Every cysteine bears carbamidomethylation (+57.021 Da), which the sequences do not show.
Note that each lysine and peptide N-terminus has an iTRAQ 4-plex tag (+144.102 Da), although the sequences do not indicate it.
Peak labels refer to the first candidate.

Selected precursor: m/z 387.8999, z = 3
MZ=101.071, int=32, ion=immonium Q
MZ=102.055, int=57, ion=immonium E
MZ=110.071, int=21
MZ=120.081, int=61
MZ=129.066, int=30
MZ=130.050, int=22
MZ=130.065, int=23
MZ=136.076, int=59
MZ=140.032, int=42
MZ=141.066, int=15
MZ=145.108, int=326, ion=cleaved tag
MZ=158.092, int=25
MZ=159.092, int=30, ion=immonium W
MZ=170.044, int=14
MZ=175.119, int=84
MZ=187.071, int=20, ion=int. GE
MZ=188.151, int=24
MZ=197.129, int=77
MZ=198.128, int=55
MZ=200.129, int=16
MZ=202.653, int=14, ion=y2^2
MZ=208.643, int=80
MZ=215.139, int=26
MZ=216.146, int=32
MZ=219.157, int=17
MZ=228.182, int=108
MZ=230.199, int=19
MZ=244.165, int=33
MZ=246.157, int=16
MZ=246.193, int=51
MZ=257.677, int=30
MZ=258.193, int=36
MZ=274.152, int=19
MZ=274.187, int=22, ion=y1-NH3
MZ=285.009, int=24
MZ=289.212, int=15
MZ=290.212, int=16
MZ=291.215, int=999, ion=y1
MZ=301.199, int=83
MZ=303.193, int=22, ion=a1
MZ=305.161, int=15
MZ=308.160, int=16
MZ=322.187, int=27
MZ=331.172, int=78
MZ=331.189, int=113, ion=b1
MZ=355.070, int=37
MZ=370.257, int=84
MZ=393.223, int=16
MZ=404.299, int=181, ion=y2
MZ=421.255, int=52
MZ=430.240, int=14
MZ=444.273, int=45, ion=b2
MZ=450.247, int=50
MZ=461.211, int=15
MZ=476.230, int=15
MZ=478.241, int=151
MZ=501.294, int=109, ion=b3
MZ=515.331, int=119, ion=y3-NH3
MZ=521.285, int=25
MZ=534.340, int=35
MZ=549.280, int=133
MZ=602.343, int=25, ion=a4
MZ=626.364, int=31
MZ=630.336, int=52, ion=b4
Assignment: WLGEQLK
Confidence: 99%
Also possible: n/a
Mods: only the fixed ones
Chemical formula: C49[13C]6H88N12[15N]2O13
Calculated mass: 1160.6797 Da
Precursor mass error: -1.6 ppm
Bond coverage: 6 of 6
From protein: Pyridoxal-dependent decarboxylase domain-containing protein 1 (Pdxdc1, Q99K01)
Taxon: Mus musculus
Neutral mass: 1160.678 Da

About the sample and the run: The sample was taken from Mus musculus. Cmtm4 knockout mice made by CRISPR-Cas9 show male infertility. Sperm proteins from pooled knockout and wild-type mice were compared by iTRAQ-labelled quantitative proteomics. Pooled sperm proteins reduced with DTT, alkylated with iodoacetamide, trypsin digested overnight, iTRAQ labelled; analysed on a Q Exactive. The sample: material: sperm; itraq mix: Cmtm4 knockout and wild type. For digestion, trypsin was used. Spectra were acquired on Q Exactive.